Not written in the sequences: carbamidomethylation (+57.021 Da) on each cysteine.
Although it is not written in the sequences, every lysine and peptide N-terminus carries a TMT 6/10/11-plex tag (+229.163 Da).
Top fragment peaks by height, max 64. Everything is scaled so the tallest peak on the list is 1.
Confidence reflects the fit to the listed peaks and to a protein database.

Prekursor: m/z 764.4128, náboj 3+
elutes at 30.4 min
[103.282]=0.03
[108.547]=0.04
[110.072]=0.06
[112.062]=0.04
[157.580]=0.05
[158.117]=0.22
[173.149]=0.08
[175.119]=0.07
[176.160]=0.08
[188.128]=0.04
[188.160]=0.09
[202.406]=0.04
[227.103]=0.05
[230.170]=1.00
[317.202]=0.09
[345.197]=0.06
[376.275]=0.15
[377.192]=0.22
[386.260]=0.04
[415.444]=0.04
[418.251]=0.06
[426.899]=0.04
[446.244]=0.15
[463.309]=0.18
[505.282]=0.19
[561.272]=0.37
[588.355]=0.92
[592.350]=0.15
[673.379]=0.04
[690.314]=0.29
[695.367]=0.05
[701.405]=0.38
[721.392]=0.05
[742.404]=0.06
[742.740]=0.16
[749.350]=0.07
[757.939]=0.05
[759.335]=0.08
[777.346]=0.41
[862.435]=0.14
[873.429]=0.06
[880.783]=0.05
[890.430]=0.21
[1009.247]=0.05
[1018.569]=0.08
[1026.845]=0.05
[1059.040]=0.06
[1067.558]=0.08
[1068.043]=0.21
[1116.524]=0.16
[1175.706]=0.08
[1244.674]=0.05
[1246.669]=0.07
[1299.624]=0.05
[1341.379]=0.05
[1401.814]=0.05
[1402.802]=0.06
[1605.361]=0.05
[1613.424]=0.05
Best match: SEN[+0.9840]ESLPEPKEESK
Certainty: secure, 99%
Close rivals: n/a
Chemical formula: C90[13C]12H166N19[15N]3O36; Matched intensity: 64%; Bond coverage: 11 of 13; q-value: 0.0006; Neutral mass: 2290.217 Da; Residues the ladder does not order: P7-E8, P9-K10
Marked peaks:
ion	m/z
int PE	227.103
whole tag	230.170
b(1)	317.202
y(1)	376.275
a(2)	418.251
b(2)	446.244
y(2)	463.309
b(3)	561.272
y(6)^2	588.355
y(3)	592.350
b(4)	690.314
y(8)^2	701.405
y(4)	721.392
a(5)	749.350
y(9)^2	757.939
b(5)-H2O	759.335
b(5)	777.346
a(6)	862.435
b(6)	890.430
b(8)	1116.524
y(6)	1175.706

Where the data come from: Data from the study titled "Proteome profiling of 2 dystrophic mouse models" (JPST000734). The sample was prepared from Mus musculus. Experimental condition: strain: C57BL/6 background; material: tibialis anterior muscle; health: mixed: healthy and Duchenne muscular dystrophy models; time: 80 weeks of age; multiplexed genotypes: wild type, mdx, mdx52 (3 mice each); fraction: IEF fraction 26. Protein digestion was performed with trypsin. Acquisition details: instrument Q Exactive, fragmentation HCD.